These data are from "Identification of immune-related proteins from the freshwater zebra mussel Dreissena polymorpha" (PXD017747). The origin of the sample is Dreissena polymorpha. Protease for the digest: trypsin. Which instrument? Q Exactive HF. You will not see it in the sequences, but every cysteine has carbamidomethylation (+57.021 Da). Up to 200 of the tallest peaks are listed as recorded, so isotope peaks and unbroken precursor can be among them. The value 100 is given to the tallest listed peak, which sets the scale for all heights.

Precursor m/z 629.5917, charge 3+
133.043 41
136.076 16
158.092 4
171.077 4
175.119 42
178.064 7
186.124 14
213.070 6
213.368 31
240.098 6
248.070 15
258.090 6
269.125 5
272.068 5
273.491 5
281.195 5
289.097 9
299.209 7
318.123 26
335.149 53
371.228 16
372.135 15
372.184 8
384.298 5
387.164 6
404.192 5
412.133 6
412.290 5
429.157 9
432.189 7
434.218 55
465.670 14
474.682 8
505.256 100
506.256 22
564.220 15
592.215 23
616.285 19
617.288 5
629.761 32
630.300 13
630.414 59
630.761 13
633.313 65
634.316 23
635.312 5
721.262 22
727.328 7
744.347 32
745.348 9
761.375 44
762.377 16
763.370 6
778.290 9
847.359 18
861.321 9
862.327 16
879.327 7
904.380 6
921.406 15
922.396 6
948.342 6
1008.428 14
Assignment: CPNGYEGTSCQQAVCR
Certainty: 0.99
PTMs: only the fixed ones
Calculated mass: 1885.7506 Da
Precursor error: +1.4 ppm
Backbone bonds with an ion: 14 of 15
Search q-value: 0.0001
Observed mass: 1885.753 Da
Order taken from the database: C1-P2
Peak labels:
| m/z | ion |
|---|---|
| 133.043 | a_1 |
| 136.076 | imm(Y) |
| 158.092 | y_1-17 |
| 175.119 | y_1 |
| 248.070 | int(SC) |
| 258.090 | b_2 |
| 269.125 | int(PNG) |
| 289.097 | int(CQ) |
| 318.123 | y_2-17 |
| 335.149 | y_2 |
| 372.135 | b_3 |
| 412.133 | b_4-17 |
| 429.157 | b_4 |
| 432.189 | int(PNGY) |
| 434.218 | y_3 |
| 505.256 | y_4 |
| 506.256 | y_4 13C |
| 564.220 | a_5 |
| 592.215 | b_5 |
| 616.285 | y_5-17 |
| 617.288 | y_5-17 13C |
| 633.313 | y_5 |
| 634.316 | y_5 13C |
| 721.262 | b_6 |
| 744.347 | y_6-17 |
| 745.348 | y_6-17 13C |
| 761.375 | y_6 |
| 762.377 | y_6 13C |
| 778.290 | b_7 |
| 861.321 | b_8-18 |
| 879.327 | b_8 |
| 904.380 | y_7-17 |
| 921.406 | y_7 |
| 948.342 | b_9-18 |
| 1008.428 | y_8 |